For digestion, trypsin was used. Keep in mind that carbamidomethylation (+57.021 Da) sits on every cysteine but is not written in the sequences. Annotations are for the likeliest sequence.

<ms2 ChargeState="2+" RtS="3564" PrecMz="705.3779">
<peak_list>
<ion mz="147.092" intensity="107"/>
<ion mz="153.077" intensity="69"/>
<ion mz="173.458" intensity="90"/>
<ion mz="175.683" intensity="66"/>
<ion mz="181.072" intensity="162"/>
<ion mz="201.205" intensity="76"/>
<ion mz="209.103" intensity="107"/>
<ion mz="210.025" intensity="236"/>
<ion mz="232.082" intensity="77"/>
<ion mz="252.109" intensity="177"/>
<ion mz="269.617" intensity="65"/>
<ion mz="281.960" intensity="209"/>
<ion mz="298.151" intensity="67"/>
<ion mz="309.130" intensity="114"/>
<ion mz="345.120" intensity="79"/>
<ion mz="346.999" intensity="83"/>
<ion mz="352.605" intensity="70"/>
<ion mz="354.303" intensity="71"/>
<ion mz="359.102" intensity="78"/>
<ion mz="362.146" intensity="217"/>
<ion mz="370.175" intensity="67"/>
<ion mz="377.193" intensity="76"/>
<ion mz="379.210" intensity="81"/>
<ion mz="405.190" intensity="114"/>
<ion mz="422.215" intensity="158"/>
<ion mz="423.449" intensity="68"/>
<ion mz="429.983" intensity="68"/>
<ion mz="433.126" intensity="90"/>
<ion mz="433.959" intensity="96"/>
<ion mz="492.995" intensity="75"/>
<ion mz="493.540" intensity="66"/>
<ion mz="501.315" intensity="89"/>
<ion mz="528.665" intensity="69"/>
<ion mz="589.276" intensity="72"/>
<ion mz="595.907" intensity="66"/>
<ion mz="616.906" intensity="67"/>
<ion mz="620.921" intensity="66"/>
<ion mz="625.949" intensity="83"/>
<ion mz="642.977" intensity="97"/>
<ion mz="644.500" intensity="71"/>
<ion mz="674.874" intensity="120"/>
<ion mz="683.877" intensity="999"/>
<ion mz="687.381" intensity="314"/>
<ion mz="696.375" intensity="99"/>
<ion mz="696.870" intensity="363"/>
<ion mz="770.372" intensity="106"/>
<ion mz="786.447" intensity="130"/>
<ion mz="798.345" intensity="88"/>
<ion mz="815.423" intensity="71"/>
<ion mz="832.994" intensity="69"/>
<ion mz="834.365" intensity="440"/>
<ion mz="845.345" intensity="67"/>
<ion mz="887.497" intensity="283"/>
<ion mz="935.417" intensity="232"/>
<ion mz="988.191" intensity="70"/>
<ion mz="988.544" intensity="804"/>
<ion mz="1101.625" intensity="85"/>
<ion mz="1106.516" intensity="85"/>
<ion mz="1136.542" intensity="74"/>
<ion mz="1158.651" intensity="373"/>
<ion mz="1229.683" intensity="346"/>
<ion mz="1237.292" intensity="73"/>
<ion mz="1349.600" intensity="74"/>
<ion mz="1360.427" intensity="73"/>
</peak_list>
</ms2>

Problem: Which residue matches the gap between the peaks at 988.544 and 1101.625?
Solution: The spacing of 113.081 matches leucine or isoleucine (L/I), whose residue mass is 113.084.

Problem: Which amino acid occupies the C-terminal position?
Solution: R, that is, arginine.

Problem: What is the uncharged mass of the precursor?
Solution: M = (m/z − 1.00728) × 2 = 1408.741 Da.

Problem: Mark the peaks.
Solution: y4 (501.315), y6 (687.381), y7 (786.447), y8 (887.497), y9 (988.544), y10 (1101.625), y11 (1158.651), y12 (1229.683), b1 (181.072), b2 (252.109), b3 (309.130), b4 (422.215), a1 (153.077), parent-H2O(2+) (696.375), parent-NH3(2+) (696.870)

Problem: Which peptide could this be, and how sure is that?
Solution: [Carbamyl]-HAGITTVGEVINR [strong]

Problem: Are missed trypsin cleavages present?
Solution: Count: 0.

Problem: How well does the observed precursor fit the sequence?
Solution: Error -0.7 ppm vs. calculated m/z 705.3784.

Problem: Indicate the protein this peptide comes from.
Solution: DNA-directed RNA polymerase subunit alpha (rpoA, Q3ZZP6), residues 265 to 277.